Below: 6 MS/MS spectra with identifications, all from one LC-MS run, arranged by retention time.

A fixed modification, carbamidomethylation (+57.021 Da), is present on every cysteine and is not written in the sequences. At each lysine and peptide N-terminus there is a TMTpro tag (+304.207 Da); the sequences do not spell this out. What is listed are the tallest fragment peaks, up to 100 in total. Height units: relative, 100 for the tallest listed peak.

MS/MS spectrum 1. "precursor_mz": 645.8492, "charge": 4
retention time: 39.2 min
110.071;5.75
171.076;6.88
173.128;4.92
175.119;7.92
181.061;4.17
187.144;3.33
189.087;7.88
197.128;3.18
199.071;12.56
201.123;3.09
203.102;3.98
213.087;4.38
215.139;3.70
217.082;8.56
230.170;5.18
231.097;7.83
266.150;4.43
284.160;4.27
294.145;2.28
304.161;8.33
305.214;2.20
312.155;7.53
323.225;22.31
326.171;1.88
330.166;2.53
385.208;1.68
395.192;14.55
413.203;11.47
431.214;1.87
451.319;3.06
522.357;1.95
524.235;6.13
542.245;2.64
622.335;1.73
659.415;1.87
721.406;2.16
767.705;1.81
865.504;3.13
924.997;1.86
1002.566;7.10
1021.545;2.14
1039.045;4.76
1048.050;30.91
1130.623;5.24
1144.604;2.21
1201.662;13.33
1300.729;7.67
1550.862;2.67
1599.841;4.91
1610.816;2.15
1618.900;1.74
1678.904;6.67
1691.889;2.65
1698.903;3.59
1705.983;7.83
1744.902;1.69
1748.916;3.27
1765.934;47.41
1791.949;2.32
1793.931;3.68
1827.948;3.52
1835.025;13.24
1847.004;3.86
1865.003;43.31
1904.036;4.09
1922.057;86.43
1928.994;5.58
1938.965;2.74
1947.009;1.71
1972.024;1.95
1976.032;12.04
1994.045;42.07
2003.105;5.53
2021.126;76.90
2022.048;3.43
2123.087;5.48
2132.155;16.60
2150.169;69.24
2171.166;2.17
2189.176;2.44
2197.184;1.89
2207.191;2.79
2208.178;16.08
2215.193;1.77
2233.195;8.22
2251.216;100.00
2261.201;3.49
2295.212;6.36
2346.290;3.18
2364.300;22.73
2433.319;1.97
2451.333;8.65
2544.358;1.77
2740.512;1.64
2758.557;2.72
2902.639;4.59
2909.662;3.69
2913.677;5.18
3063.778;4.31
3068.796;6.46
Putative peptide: ESLTEVSETVAQHKEER
Assignment confidence: 90%
Annotated peaks: 1201.662 y7; 304.161 y2; 175.119 y1; 1300.729 y8; 1002.566 y5; 110.071 imm H; 1928.994 y14-H2O; 1130.623 y6; 1599.841 y11-H2O; 1698.903 y12-H2O; 1827.948 y13-H2O; 865.504 y4; 305.214 intact tag; 1021.545 y15-H2O++; 1947.009 y14

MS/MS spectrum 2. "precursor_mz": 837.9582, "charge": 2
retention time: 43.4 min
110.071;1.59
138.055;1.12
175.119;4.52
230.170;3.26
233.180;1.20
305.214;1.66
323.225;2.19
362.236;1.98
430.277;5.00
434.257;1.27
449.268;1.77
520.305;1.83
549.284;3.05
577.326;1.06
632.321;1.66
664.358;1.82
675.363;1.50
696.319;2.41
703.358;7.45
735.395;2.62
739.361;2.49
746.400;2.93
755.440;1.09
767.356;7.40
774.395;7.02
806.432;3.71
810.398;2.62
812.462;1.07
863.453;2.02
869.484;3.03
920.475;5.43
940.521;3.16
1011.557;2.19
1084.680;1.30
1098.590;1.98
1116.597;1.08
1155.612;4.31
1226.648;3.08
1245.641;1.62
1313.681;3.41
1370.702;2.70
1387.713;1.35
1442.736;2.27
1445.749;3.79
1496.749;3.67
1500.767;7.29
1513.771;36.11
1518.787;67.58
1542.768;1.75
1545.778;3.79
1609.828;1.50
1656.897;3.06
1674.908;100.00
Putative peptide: GSAGSAAGGPVEAAIR
Assignment confidence: 99%
Annotated peaks: 1674.908 precursor; 920.475 b9; 430.277 y4; 175.119 y1; 1155.612 y13; 806.432 b7; 1313.681 y15; 940.521 y10; 1226.648 y14; 869.484 y9; 735.395 b6; 1011.557 y11; 863.453 b8; 362.236 b1; 1098.590 y12; 520.305 b3; 664.358 b5; 449.268 b2; 305.214 intact tag; 1245.641 b12; 1387.713 b14; 755.440 y7; 1116.597 b11; 812.462 y8; 577.326 b4

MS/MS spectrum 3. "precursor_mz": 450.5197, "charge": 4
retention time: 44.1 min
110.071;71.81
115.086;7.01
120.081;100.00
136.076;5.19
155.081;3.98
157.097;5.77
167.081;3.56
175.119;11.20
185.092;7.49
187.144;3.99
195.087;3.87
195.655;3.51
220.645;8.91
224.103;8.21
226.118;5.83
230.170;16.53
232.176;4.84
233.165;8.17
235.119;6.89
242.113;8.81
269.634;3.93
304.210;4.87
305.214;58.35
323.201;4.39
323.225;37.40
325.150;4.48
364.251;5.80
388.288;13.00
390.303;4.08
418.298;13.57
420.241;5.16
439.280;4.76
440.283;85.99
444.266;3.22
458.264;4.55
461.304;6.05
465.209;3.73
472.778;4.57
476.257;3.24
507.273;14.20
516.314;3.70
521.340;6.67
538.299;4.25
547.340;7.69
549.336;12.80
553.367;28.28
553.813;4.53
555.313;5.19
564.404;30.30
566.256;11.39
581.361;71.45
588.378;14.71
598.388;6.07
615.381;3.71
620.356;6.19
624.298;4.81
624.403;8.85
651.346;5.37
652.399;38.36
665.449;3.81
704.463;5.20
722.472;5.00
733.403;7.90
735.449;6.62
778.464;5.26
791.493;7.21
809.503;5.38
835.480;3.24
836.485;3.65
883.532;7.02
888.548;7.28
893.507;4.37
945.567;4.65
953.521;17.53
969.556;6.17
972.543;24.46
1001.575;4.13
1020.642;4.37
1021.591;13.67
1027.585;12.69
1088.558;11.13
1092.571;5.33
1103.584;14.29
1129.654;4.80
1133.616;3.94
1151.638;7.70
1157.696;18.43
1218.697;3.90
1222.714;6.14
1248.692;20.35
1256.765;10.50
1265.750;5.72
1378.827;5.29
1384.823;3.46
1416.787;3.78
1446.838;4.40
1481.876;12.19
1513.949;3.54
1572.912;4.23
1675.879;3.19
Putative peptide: YLAPSGPSGTLK
Assignment confidence: 98%
Annotated peaks: 440.283 a1; 581.361 b2; 305.214 intact tag; 652.399 b3; 564.404 y2; 553.367 a2; 972.543 b7-H2O; 624.403 a3; 242.113 int. PSG; 224.103 int. PSG-H2O; 888.548 y6-H2O; 791.493 y5-H2O; 809.503 y5; 704.463 y4-H2O; 136.076 imm Y; 722.472 y4; 1129.654 y9-H2O; 945.567 y7-H2O; 893.507 b6; 1218.697 y10; 665.449 y3; 836.485 b5

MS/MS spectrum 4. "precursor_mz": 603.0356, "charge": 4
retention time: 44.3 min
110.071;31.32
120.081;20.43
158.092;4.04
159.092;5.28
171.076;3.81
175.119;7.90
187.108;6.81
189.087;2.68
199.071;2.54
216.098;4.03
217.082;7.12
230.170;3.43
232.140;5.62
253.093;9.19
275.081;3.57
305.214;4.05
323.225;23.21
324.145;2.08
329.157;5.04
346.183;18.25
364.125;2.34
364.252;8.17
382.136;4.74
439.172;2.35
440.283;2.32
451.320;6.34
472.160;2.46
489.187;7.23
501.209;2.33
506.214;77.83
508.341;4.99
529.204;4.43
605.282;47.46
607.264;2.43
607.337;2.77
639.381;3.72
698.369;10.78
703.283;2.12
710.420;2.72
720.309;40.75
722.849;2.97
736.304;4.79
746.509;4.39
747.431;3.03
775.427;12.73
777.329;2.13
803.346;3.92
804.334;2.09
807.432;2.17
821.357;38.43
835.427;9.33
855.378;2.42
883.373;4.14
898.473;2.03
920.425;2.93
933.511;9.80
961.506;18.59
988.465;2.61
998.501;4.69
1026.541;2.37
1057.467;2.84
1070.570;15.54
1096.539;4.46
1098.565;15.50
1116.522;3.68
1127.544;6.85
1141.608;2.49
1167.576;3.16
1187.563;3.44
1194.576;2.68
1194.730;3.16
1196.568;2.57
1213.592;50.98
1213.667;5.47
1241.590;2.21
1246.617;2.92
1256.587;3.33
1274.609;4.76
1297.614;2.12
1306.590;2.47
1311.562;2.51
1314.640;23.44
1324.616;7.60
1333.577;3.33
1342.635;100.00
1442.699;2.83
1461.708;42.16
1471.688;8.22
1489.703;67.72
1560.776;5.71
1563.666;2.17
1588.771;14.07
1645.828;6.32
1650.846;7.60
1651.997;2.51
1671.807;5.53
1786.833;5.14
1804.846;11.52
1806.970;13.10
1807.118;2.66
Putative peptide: TNSPAWHDEFVTDVCNGR
Assignment confidence: 99%
Annotated peaks: 1342.635 b9; 506.214 y4; 1489.703 b10; 1213.592 b8; 605.282 y5; 1461.708 a10; 720.309 y6; 821.357 y7; 110.071 imm H; 1314.640 a9; 120.081 imm F; 961.506 b6; 346.183 y3; 1070.570 a7; 1098.565 b7; 1588.771 b11; 775.427 b5; 1804.846 b13; 933.511 a6; 253.093 int. HD; 1471.688 b10-H2O; 175.119 y1; 1324.616 b9-H2O; 489.187 y4-NH3; 217.082 int. TD; 1560.776 a11; 232.140 y2; 1671.807 b12-H2O; 159.092 imm W; 1786.833 b13-H2O; 329.157 y3-NH3; 736.304 int. PAWHDE; 382.136 int. HDE; 529.204 int. HDEF; 305.214 intact tag; 158.092 y1-NH3; 803.346 y7-H2O; 275.081 int. CN; 747.431 a5; 920.425 y8; 607.337 b3; 189.087 int. TD-CO; 1196.568 b8-NH3; 199.071 int. TD-H2O; 1311.562 y11; 607.264 int. PAWHD; 439.172 int. WHD; 364.125 int. HDE-H2O; 703.283 y6-NH3; 804.334 y7-NH3; 324.145 int. WH

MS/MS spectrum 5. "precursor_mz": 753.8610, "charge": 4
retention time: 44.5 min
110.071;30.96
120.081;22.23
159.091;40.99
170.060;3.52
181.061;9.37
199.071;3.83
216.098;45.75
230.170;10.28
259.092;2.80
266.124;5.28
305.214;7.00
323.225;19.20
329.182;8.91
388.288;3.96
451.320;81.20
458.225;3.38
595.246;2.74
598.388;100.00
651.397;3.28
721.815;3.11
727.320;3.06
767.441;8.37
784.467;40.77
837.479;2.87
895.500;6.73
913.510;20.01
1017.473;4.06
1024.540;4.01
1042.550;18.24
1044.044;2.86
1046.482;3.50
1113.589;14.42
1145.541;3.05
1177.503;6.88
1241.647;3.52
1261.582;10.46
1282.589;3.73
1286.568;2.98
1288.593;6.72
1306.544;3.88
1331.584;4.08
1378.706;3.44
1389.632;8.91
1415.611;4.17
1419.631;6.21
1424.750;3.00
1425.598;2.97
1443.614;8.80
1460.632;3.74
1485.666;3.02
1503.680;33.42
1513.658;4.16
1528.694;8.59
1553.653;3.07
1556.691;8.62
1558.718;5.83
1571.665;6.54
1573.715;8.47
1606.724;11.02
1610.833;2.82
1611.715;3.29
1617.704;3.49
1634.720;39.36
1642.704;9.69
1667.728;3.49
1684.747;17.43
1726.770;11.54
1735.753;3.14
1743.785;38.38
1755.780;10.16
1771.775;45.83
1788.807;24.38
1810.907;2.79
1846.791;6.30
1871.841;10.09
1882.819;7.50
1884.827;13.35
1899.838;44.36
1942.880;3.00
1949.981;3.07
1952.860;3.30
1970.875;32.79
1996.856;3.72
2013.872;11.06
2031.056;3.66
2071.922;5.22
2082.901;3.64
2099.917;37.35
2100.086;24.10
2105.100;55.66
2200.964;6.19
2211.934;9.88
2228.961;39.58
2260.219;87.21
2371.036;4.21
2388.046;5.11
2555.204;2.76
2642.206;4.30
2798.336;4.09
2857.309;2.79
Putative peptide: SQLECHSDQNMHQAEEWFK
Assignment confidence: 99%
Annotated peaks: 598.388 y2; 451.320 y1; 1771.775 b12; 1899.838 b13; 159.091 imm W; 784.467 y3; 2228.961 b16; 1634.720 b11; 1743.785 a12; 2099.917 b15; 1503.680 b10; 1970.875 b14; 110.071 imm H; 120.081 imm F; 913.510 y4; 1042.550 y5; 1113.589 y6; 1606.724 a11; 1261.582 b8; 1871.841 a13; 2211.934 b16-NH3; 1389.632 b9; 767.441 y3-NH3; 1882.819 b13-NH3; 305.214 intact tag; 895.500 y4-H2O; 2200.964 a16; 266.124 int. HQ; 2071.922 a15; 1024.540 y5-H2O; 2082.901 b15-NH3; 1241.647 y7; 1617.704 b11-NH3; 1378.706 y8; 1952.860 b14-H2O; 1485.666 b10-H2O; 1942.880 a14; 259.092 int. EE
Likely also present: QGDEEEKWAEK, 3+, precursor 754.41. Ions: 651.397 y3; 837.479 y4; 1424.750 b7; 1610.833 b8; 1810.907 b10

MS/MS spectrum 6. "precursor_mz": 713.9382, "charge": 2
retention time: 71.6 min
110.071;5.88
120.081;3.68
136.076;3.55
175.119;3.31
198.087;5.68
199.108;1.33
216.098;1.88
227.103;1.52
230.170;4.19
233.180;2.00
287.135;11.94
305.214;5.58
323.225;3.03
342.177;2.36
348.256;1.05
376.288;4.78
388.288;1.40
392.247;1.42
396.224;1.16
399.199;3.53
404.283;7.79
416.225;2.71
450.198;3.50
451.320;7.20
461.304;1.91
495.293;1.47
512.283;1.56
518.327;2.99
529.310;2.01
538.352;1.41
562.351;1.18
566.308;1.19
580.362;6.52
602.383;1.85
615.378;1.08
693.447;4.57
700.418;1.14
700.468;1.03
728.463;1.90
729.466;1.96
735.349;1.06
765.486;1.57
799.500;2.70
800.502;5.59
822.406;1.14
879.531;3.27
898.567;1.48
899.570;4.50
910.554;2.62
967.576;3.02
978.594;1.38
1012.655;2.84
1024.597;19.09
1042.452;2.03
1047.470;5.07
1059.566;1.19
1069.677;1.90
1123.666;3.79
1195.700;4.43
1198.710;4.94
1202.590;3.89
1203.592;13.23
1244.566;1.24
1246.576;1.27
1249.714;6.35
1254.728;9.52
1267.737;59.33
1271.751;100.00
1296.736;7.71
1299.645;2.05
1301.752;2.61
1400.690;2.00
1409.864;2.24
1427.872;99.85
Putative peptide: VGGPLAVLGPSR
Assignment confidence: 90%
Annotated peaks: 404.283 b1; 305.214 intact tag; 376.288 a1; 399.199 y4-NH3; 175.119 y1; 518.327 b3; 416.225 y4; 799.500 b6; 342.177 y3-NH3; 529.310 y5; 461.304 b2; 728.463 b5; 512.283 y5-NH3; 898.567 b7; 615.378 b4; 700.468 a5

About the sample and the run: Sample organism: Rattus norvegicus. Sample conditions: material: hippocampus; time: young adult (8 weeks old at start); tmt mix: ethanol gavage and water gavage rats; fraction: 17. The digestion used trypsin. Spectra were acquired on Q Exactive HF.